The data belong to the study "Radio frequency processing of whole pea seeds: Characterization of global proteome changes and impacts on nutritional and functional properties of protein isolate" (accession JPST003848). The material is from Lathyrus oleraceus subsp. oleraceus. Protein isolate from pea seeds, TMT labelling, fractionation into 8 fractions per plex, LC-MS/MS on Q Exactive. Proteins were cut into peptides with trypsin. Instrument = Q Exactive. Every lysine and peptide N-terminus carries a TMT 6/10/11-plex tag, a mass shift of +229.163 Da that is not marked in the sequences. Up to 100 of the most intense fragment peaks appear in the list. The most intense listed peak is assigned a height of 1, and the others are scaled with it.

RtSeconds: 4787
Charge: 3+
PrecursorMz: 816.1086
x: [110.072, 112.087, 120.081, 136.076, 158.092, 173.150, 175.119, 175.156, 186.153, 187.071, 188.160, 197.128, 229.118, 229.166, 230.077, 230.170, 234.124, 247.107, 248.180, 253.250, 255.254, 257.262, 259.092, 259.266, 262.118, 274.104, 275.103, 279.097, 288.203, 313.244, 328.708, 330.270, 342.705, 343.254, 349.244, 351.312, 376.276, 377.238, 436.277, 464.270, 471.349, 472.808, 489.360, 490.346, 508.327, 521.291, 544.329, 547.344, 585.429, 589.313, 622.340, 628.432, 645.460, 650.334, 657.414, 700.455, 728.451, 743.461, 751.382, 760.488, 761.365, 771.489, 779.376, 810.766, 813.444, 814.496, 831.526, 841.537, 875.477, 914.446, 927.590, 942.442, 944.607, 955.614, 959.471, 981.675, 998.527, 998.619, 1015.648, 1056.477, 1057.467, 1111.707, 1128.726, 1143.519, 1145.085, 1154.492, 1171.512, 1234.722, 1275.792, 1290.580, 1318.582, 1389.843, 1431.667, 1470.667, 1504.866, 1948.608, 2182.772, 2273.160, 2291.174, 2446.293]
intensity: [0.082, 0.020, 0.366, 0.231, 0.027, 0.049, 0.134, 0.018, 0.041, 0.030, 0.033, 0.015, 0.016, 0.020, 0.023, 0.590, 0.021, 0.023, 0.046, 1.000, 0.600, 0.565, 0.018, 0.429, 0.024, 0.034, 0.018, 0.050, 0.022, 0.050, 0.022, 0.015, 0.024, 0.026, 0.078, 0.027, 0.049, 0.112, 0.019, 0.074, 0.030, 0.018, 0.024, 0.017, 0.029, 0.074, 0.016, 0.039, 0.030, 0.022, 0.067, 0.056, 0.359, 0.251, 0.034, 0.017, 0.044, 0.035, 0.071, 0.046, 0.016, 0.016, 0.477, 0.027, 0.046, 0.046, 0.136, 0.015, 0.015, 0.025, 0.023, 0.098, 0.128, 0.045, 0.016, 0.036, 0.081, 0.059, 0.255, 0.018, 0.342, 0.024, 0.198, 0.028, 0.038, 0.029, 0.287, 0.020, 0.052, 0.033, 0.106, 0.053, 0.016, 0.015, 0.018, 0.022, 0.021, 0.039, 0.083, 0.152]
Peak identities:
112.087,imm(R-NH3)
120.081,imm(F)
136.076,imm(Y)
158.092,y1-NH3
175.119,y1
187.071,internal GE
230.077,internal DN
230.170,intact tag
234.124,internal NF-CO
259.092,internal EE
262.118,internal NF
274.104,internal SGE
279.097,internal YD
288.203,y2
349.244,a1
377.238,b1
436.277,a2
464.270,b2
471.349,internal KL
472.808,y6 2+
508.327,y7 2+
521.291,b3
544.329,internal ADK
622.340,a4
628.432,y3-NH3
645.460,y3
650.334,b4
657.414,internal LADK
743.461,y4-NH3
751.382,a5
760.488,y4
761.365,b5-H2O
779.376,b5
814.496,y5-NH3
831.526,y5
914.446,a6
927.590,y6-NH3
942.442,b6
944.607,y6
998.619,y7-NH3
1015.648,y7
1057.467,b7
1111.707,y8-NH3
1128.726,y8
1143.519,a8
1154.492,b8-NH3
1171.512,b8
1275.792,y9
1290.580,a9
1318.582,b9
1389.843,y10
1431.667,b10
1504.866,y11
2446.293,p
Peptide call: FSGEEYDNFLALADKLR
Match probability: 0.99
Mods: only the fixed ones; Molecular formula: C106[13C]8H174N24[15N]2O33; Calculated monoisotopic mass: 2445.2946 Da; Matched intensity: 59%; Bonds covered: 16 of 16; Species: Pisum sativum; Stretches of unproven order: none